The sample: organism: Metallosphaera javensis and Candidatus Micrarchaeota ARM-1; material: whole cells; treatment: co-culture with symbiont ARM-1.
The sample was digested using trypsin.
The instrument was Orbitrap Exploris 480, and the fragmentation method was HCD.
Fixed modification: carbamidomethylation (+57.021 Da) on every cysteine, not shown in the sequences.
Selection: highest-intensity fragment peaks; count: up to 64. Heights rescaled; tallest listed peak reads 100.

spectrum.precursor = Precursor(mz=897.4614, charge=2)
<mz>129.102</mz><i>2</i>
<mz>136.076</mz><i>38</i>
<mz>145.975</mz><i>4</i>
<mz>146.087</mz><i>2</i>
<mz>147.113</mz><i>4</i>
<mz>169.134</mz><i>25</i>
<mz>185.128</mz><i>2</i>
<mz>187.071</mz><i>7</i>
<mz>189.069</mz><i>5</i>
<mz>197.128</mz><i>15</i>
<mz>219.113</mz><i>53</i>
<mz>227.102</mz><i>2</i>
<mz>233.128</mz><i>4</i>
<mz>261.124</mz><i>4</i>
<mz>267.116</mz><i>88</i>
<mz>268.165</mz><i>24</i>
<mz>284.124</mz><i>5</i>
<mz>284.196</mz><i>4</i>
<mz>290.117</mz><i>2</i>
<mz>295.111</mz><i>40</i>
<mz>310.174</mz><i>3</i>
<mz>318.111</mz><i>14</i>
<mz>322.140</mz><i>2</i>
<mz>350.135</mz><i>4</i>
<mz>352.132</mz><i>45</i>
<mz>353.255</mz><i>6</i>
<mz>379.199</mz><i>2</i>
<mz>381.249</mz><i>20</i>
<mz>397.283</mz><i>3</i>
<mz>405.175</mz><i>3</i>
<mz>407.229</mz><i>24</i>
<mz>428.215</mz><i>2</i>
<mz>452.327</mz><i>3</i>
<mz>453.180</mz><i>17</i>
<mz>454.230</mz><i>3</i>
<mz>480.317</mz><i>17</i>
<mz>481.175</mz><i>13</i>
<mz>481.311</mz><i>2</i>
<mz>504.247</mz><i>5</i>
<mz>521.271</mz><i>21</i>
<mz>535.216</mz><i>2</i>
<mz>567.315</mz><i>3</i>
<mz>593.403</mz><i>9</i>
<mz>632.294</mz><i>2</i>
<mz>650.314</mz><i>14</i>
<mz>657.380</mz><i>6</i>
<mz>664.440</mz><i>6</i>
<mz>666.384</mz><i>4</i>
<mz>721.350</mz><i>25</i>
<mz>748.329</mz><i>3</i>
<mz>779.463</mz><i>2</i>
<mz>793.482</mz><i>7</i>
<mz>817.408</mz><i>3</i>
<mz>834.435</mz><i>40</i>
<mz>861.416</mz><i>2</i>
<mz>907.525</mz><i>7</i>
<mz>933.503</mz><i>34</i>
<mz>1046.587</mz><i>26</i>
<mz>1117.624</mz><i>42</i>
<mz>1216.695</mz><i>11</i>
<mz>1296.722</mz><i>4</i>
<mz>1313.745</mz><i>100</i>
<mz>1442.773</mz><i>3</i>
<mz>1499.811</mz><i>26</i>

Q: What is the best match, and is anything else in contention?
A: YMGEPVALVLAENPYK
Conf.: near certain, 99%
Alternatives: none

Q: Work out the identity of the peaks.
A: y1-H2O 129.102, imm Y 136.076, y1 147.113, PV-CO internal 169.134, AL internal 185.128, GE internal 187.071, MG internal 189.069, PV internal 197.128, EP internal 227.102, PY-CO internal 233.128, PY internal 261.124, a2 267.116, PVA internal 268.165, GEP internal 284.124, VAL internal 284.196, b2 295.111, y2 310.174, MGE internal 318.111, b3 352.132, PVAL internal 381.249, ALVL internal 397.283, y3 407.229, LAEN internal 428.215, a4 453.180, PVALV internal 480.317, b4 481.175, y4-NH3 504.247, y4 521.271, PVALVL internal 593.403, y5 650.314, y12^2 657.380, y6 721.350, b7 748.329, y7-NH3 817.408, y7 834.435, b8 861.416, y8 933.503, y9 1046.587, y10 1117.624, y11 1216.695, y12-NH3 1296.722, y12 1313.745, y14 1499.811